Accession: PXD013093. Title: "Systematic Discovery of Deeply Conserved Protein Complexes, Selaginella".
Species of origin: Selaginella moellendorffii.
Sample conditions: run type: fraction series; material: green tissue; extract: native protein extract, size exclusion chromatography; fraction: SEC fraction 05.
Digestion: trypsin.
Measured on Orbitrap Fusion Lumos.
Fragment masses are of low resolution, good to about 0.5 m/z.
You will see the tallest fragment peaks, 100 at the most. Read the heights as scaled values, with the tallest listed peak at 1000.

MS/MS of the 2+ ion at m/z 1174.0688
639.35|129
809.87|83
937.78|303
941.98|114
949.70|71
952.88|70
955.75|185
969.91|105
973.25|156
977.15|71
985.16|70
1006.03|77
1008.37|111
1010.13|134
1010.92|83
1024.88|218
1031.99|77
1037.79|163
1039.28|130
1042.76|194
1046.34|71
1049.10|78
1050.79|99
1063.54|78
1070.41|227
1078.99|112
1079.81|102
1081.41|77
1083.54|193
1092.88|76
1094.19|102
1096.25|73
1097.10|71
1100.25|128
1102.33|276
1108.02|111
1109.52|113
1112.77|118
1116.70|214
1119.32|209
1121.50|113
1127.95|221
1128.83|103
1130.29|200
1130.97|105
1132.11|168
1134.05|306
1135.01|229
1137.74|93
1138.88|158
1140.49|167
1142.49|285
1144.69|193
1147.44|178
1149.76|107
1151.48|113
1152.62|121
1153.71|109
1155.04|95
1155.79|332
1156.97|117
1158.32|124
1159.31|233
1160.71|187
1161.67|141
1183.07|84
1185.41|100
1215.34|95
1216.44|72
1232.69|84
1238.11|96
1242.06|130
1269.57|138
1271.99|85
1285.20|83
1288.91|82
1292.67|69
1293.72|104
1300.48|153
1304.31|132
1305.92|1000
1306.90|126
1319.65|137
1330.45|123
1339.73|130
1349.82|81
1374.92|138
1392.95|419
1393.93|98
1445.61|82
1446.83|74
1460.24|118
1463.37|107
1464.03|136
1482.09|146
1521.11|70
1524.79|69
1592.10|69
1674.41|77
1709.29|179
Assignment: EVLEALTQASPEAAANISEEM(+15.99)K, probability 90%
Elemental formula: C98H163N25O39S | Monoisotopic mass: 2346.1261 Da | Cleavages seen: 6 of 21 | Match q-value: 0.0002 | Neutral mass: 2346.123 Da | Order taken from the database: E1-T7, Q8-A9, P11-A14, N16-I17, S18-K22
Fragment annotation:
- y5, 639.35
- y8, 937.78
- y12, 1305.92
- y13, 1392.95
- y15, 1592.10
- b9, 955.75
- b10, 1042.76
- b15, 1482.09
- b17, 1709.29
- y13-H2O, 1374.92
- b10-H2O, 1024.88
- y14 or b15-H2O, 1464.03
- y12 M+1, 1306.90